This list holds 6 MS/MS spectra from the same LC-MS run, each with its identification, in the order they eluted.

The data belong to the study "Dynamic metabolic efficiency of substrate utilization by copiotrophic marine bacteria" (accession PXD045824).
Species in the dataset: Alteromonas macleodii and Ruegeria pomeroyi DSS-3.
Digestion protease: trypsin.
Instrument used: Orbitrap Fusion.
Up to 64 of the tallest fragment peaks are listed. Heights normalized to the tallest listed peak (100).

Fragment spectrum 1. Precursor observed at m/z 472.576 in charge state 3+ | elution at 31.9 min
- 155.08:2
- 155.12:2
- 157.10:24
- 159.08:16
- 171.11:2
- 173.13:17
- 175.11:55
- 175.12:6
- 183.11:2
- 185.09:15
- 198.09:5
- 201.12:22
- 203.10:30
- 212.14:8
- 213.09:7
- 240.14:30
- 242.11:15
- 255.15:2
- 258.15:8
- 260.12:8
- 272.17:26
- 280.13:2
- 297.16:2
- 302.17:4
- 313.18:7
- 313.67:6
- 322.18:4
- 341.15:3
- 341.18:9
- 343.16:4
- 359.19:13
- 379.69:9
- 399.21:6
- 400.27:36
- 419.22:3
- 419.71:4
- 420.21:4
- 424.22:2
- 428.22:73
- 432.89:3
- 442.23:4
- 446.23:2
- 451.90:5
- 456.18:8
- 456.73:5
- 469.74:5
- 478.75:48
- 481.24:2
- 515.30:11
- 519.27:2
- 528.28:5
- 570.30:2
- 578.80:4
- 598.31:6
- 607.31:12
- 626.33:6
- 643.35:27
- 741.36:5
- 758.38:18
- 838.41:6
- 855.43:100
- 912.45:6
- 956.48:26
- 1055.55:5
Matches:
- TTGTVTPDQDKPR (99%)
Intensity explained: 89%
Cleavages seen: 11 of 12
Fragment assignments:
- 155.08:2 [?]
- 155.12:2 [?]
- 157.10:24 [?]
- 159.08:16 [internal TG]
- 171.11:2 [?]
- 173.13:17 [internal TV-28]
- 175.11:55 [a2]
- 175.12:6 [y1]
- 183.11:2 [internal TV-18]
- 185.09:15 [b2-18]
- 198.09:5 [?]
- 201.12:22 [internal TV]
- 203.10:30 [b2]
- 212.14:8 [?]
- 213.09:7 [internal PD]
- 240.14:30 [internal GTV-18]
- 242.11:15 [b3-18]
- 255.15:2 [y2-17]
- 258.15:8 [internal GTV]
- 260.12:8 [b3]
- 272.17:26 [y2]
- 280.13:2 [?]
- 297.16:2 [?]
- 302.17:4 [internal TVT]
- 313.18:7 [?]
- 313.67:6 [y5-17^2+]
- 322.18:4 [y5^2+]
- 341.15:3 [internal PDQ]
- 341.18:9 [internal DKP]
- 343.16:4 [b4-18]
- 359.19:13 [internal TGTV]
- 379.69:9 [y6^2+]
- 399.21:6 [?]
- 400.27:36 [y3]
- 419.22:3 [y7-18^2+]
- 419.71:4 [y7-17^2+]
- 420.21:4 [?]
- 424.22:2 [?]
- 428.22:73 [y7^2+]
- 432.89:3 [?]
- 442.23:4 [b5-18]
- 446.23:2 [?]
- 451.90:5 [?]
- 456.18:8 [internal PDQD]
- 456.73:5 [?]
- 469.74:5 [y8-18^2+]
- 478.75:48 [y8^2+]
- 481.24:2 [?]
- 515.30:11 [y4]
- 519.27:2 [y9-18^2+]
- 528.28:5 [y9^2+]
- 570.30:2 [y10-17^2+]
- 578.80:4 [y10^2+]
- 598.31:6 [y11-18^2+]
- 607.31:12 [y11^2+]
- 626.33:6 [y5-17]
- 643.35:27 [y5]
- 741.36:5 [y6-17]
- 758.38:18 [y6]
- 838.41:6 [y7-17]
- 855.43:100 [y7]
- 912.45:6 [?]
- 956.48:26 [y8]
- 1055.55:5 [y9]

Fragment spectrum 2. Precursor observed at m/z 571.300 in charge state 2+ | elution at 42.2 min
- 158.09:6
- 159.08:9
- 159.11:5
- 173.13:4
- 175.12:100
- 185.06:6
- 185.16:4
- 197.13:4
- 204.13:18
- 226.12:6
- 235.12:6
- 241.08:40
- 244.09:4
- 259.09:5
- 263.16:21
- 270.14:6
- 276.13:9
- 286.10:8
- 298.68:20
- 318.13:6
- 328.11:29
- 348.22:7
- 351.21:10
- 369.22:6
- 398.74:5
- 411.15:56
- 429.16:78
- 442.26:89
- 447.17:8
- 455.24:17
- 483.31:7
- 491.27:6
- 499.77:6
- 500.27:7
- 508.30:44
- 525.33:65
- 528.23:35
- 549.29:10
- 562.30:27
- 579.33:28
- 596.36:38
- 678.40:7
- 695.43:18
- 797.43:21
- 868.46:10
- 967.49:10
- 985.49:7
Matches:
- (+42.01)-TDSTVAPPRR (99%)
Intensity explained: 73%
Cleavages seen: 7 of 9
Fragment assignments:
- 158.09:6 [y1-17]
- 159.08:9 [?]
- 159.11:5 [?]
- 173.13:4 [?]
- 175.12:100 [y1]
- 185.06:6 [?]
- 185.16:4 [?]
- 197.13:4 [?]
- 204.13:18 [?]
- 226.12:6 [?]
- 235.12:6 [?]
- 241.08:40 [b2-18]
- 244.09:4 [?]
- 259.09:5 [b2]
- 263.16:21 [?]
- 270.14:6 [?]
- 276.13:9 [?]
- 286.10:8 [?]
- 298.68:20 [y5^2+]
- 318.13:6 [a3]
- 328.11:29 [b3-18]
- 348.22:7 [y6^2+]
- 351.21:10 [internal PPR]
- 369.22:6 [?]
- 398.74:5 [y7^2+]
- 411.15:56 [?]
- 429.16:78 [b4-18]
- 442.26:89 [y8^2+]
- 447.17:8 [b4]
- 455.24:17 [?]
- 483.31:7 [?]
- 491.27:6 [?]
- 499.77:6 [y9^2+]
- 500.27:7 [y9^2+ 13C]
- 508.30:44 [y4-17]
- 525.33:65 [y4]
- 528.23:35 [b5-18]
- 549.29:10 [?]
- 562.30:27 [precursor-18^2+]
- 579.33:28 [y5-17]
- 596.36:38 [y5]
- 678.40:7 [y6-17]
- 695.43:18 [y6]
- 797.43:21 [?]
- 868.46:10 [?]
- 967.49:10 [b9]
- 985.49:7 [?]

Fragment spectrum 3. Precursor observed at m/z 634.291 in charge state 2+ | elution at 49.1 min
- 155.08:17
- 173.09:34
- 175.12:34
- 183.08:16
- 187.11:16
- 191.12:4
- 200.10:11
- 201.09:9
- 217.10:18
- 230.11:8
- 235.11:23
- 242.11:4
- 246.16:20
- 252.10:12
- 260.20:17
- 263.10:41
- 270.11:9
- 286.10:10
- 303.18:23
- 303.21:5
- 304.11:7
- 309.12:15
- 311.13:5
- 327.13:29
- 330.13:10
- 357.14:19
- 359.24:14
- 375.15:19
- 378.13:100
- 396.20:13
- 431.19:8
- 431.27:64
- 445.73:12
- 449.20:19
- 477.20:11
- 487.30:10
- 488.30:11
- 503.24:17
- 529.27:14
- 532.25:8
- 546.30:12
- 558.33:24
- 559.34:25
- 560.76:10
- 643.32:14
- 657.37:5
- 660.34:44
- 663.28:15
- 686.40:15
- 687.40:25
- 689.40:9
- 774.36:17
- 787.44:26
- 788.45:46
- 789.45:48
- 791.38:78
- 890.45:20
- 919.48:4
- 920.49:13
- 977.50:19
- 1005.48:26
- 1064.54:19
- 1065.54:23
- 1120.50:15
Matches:
- FDDVMNDQRK (99%)
Intensity explained: 44%
Cleavages seen: 8 of 9
Fragment assignments:
- 155.08:17 [?]
- 173.09:34 [?]
- 175.12:34 [?]
- 183.08:16 [?]
- 187.11:16 [?]
- 191.12:4 [?]
- 200.10:11 [?]
- 201.09:9 [?]
- 217.10:18 [?]
- 230.11:8 [?]
- 235.11:23 [a2]
- 242.11:4 [?]
- 246.16:20 [?]
- 252.10:12 [?]
- 260.20:17 [?]
- 263.10:41 [b2]
- 270.11:9 [?]
- 286.10:10 [?]
- 303.18:23 [?]
- 303.21:5 [y2]
- 304.11:7 [?]
- 309.12:15 [?]
- 311.13:5 [?]
- 327.13:29 [?]
- 330.13:10 [internal DDV]
- 357.14:19 [?]
- 359.24:14 [?]
- 375.15:19 [?]
- 378.13:100 [b3]
- 396.20:13 [y6^2+]
- 431.19:8 [?]
- 431.27:64 [y3]
- 445.73:12 [y7^2+]
- 449.20:19 [a4]
- 477.20:11 [b4]
- 487.30:10 [?]
- 488.30:11 [?]
- 503.24:17 [y8^2+]
- 529.27:14 [y4-17]
- 532.25:8 [?]
- 546.30:12 [y4]
- 558.33:24 [?]
- 559.34:25 [?]
- 560.76:10 [y9^2+]
- 643.32:14 [y5-17]
- 657.37:5 [?]
- 660.34:44 [y5]
- 663.28:15 [?]
- 686.40:15 [?]
- 687.40:25 [?]
- 689.40:9 [?]
- 774.36:17 [y6-17]
- 787.44:26 [?]
- 788.45:46 [?]
- 789.45:48 [?]
- 791.38:78 [y6]
- 890.45:20 [y7]
- 919.48:4 [?]
- 920.49:13 [?]
- 977.50:19 [?]
- 1005.48:26 [y8]
- 1064.54:19 [?]
- 1065.54:23 [?]
- 1120.50:15 [y9]

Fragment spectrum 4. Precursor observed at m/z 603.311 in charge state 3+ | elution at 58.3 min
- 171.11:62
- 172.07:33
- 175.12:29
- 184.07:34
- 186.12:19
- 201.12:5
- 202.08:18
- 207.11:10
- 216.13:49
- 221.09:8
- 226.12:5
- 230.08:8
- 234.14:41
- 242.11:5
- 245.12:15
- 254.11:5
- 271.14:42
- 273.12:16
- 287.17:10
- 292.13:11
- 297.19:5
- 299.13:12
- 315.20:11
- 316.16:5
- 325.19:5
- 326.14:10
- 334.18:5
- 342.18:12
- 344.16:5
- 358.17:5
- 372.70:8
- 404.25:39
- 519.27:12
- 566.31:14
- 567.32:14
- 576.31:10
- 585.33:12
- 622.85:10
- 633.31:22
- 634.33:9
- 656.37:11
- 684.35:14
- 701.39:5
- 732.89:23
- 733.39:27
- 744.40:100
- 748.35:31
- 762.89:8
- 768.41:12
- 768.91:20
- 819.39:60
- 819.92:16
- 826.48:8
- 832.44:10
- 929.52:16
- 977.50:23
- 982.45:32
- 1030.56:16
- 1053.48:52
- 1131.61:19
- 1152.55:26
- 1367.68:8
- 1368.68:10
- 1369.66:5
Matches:
- GSGAAGYLTTGKPATVSNR (90%)
Intensity explained: 37%
Cleavages seen: 11 of 18
Fragment assignments:
- 171.11:62 [?]
- 172.07:33 [?]
- 175.12:29 [y1]
- 184.07:34 [b3-18]
- 186.12:19 [?]
- 201.12:5 [?]
- 202.08:18 [b3]
- 207.11:10 [?]
- 216.13:49 [?]
- 221.09:8 [?]
- 226.12:5 [?]
- 230.08:8 [?]
- 234.14:41 [?]
- 242.11:5 [?]
- 245.12:15 [a4]
- 254.11:5 [?]
- 271.14:42 [?]
- 273.12:16 [b4]
- 287.17:10 [internal TGK]
- 292.13:11 [internal AGY]
- 297.19:5 [internal KPA]
- 299.13:12 [?]
- 315.20:11 [?]
- 316.16:5 [a5]
- 325.19:5 [?]
- 326.14:10 [b5-18]
- 334.18:5 [internal GYL]
- 342.18:12 [?]
- 344.16:5 [b5]
- 358.17:5 [?]
- 372.70:8 [y7^2+]
- 404.25:39 [?]
- 519.27:12 [?]
- 566.31:14 [y11^2+]
- 567.32:14 [?]
- 576.31:10 [y5]
- 585.33:12 [?]
- 622.85:10 [y12^2+]
- 633.31:22 [?]
- 634.33:9 [?]
- 656.37:11 [?]
- 684.35:14 [?]
- 701.39:5 [?]
- 732.89:23 [y14^2+]
- 733.39:27 [y14^2+ 13C]
- 744.40:100 [y7]
- 748.35:31 [?]
- 762.89:8 [?]
- 768.41:12 [y15^2+]
- 768.91:20 [y15^2+ 13C]
- 819.39:60 [?]
- 819.92:16 [?]
- 826.48:8 [?]
- 832.44:10 [y17^2+]
- 929.52:16 [y9]
- 977.50:23 [?]
- 982.45:32 [?]
- 1030.56:16 [y10]
- 1053.48:52 [?]
- 1131.61:19 [y11]
- 1152.55:26 [?]
- 1367.68:8 [?]
- 1368.68:10 [?]
- 1369.66:5 [?]

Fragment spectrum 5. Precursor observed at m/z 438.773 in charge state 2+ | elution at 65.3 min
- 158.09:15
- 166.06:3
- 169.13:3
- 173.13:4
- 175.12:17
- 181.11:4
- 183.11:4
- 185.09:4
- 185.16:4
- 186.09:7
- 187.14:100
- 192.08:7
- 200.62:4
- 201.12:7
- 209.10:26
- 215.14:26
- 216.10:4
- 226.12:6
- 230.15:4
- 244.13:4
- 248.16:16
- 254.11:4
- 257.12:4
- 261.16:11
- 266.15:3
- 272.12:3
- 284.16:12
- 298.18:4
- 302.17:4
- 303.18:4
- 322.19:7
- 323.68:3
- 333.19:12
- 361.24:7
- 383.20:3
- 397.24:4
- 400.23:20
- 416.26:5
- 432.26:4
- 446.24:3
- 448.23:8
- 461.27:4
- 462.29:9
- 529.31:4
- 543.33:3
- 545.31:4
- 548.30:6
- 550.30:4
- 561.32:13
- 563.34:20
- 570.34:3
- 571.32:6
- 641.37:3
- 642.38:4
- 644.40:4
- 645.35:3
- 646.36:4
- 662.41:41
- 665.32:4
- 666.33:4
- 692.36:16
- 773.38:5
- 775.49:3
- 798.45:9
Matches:
- TLVTTLTK (99%)
Intensity explained: 47%
Cleavages seen: 6 of 7
Fragment assignments:
- 158.09:15 [?]
- 166.06:3 [?]
- 169.13:3 [?]
- 173.13:4 [internal VT-28]
- 175.12:17 [?]
- 181.11:4 [?]
- 183.11:4 [internal VT-18]
- 185.09:4 [?]
- 185.16:4 [?]
- 186.09:7 [?]
- 187.14:100 [a2]
- 192.08:7 [?]
- 200.62:4 [?]
- 201.12:7 [internal VT]
- 209.10:26 [?]
- 215.14:26 [b2]
- 216.10:4 [?]
- 226.12:6 [?]
- 230.15:4 [y2-18]
- 244.13:4 [?]
- 248.16:16 [y2]
- 254.11:4 [?]
- 257.12:4 [?]
- 261.16:11 [?]
- 266.15:3 [?]
- 272.12:3 [?]
- 284.16:12 [internal VTT-18]
- 298.18:4 [?]
- 302.17:4 [internal VTT]
- 303.18:4 [?]
- 322.19:7 [?]
- 323.68:3 [?]
- 333.19:12 [?]
- 361.24:7 [y3]
- 383.20:3 [?]
- 397.24:4 [b4-18]
- 400.23:20 [?]
- 416.26:5 [?]
- 432.26:4 [?]
- 446.24:3 [?]
- 448.23:8 [?]
- 461.27:4 [?]
- 462.29:9 [y4]
- 529.31:4 [?]
- 543.33:3 [?]
- 545.31:4 [?]
- 548.30:6 [?]
- 550.30:4 [?]
- 561.32:13 [?]
- 563.34:20 [y5]
- 570.34:3 [?]
- 571.32:6 [?]
- 641.37:3 [?]
- 642.38:4 [?]
- 644.40:4 [y6-18]
- 645.35:3 [?]
- 646.36:4 [?]
- 662.41:41 [y6]
- 665.32:4 [?]
- 666.33:4 [?]
- 692.36:16 [?]
- 773.38:5 [?]
- 775.49:3 [y7]
- 798.45:9 [?]
Further peaks fit a co-eluting peptide: AHIDIDPSSINK (3+, m/z 437.23): 209.10 -> b2, 261.16 -> y2, 322.19 -> b3, 461.27 -> y4, 548.30 -> y5, 645.35 -> y6, 665.32 -> b6

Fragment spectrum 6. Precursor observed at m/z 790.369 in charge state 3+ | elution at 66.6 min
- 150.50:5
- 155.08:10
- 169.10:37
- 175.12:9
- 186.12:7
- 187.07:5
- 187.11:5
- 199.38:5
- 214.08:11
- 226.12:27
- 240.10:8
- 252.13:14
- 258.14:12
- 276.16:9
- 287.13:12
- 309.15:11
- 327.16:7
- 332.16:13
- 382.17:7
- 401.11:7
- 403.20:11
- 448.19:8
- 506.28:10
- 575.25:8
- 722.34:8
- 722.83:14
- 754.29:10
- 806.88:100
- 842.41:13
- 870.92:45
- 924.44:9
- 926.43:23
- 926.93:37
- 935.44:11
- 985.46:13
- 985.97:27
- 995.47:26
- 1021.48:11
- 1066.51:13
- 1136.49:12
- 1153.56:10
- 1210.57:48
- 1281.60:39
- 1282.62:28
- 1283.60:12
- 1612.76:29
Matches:
- SSGPATQGAPAYAGSAASERFEEK (99%)
Intensity explained: 72%
Cleavages seen: 12 of 23
Fragment assignments:
- 150.50:5 [?]
- 155.08:10 [internal GP]
- 169.10:37 [internal PA]
- 175.12:9 [?]
- 186.12:7 [?]
- 187.07:5 [?]
- 187.11:5 [?]
- 199.38:5 [?]
- 214.08:11 [b3-18]
- 226.12:27 [internal GPA]
- 240.10:8 [?]
- 252.13:14 [?]
- 258.14:12 [y2-18]
- 276.16:9 [y2]
- 287.13:12 [internal TQG]
- 309.15:11 [?]
- 327.16:7 [internal GPAT]
- 332.16:13 [internal PAY]
- 382.17:7 [b5-18]
- 401.11:7 [?]
- 403.20:11 [internal APAY]
- 448.19:8 [?]
- 506.28:10 [?]
- 575.25:8 [?]
- 722.34:8 [?]
- 722.83:14 [y13^2+]
- 754.29:10 [?]
- 806.88:100 [y15^2+]
- 842.41:13 [y16^2+]
- 870.92:45 [y17^2+]
- 924.44:9 [y7]
- 926.43:23 [y18-17^2+]
- 926.93:37 [y18-17^2+ 13C]
- 935.44:11 [?]
- 985.46:13 [y19^2+]
- 985.97:27 [?]
- 995.47:26 [y8]
- 1021.48:11 [?]
- 1066.51:13 [y9]
- 1136.49:12 [?]
- 1153.56:10 [y10]
- 1210.57:48 [y11]
- 1281.60:39 [y12]
- 1282.62:28 [?]
- 1283.60:12 [?]
- 1612.76:29 [y15]